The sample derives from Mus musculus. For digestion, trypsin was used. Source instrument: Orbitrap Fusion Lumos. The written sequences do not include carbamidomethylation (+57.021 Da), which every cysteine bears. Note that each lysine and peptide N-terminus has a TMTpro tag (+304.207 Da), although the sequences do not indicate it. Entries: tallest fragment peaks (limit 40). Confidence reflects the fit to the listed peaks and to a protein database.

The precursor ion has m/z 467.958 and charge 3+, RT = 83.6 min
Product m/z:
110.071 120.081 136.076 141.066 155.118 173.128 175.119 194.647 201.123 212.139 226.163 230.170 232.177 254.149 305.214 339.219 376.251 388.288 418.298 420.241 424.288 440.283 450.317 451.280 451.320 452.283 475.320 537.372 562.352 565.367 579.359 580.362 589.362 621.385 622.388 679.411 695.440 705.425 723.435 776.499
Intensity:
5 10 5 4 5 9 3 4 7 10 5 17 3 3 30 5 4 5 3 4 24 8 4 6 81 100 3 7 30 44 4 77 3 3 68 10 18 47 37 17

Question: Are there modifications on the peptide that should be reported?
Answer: None.

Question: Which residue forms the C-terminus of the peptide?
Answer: Lysine [K].

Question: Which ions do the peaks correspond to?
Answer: 451.320 = y1 +K, 226.163 = y1²⁺, 580.362 = y2 +E, 452.283 = b1 +F, 565.367 = b2 +L, 622.388 = b3 +G, 723.435 = b4 +T, 562.352 = y2-H2O, 705.425 = b4-H2O, 424.288 = a1, 537.372 = a2, 695.440 = a4, 173.128 = internal TV-CO, 201.123 = internal TV, 120.081 = immonium F, 305.214 = tag ion

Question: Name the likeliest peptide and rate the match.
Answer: FLGTVEK
Match confidence: confident, 99%

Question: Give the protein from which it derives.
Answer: Cold shock domain-containing protein E1 (Csde1, Q91W50), residues 428 to 434.

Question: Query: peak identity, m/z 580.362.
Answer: m/z 580.362, ion y2, the last 2 residues (EK), charge 1+.

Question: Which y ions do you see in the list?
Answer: y1 and y2.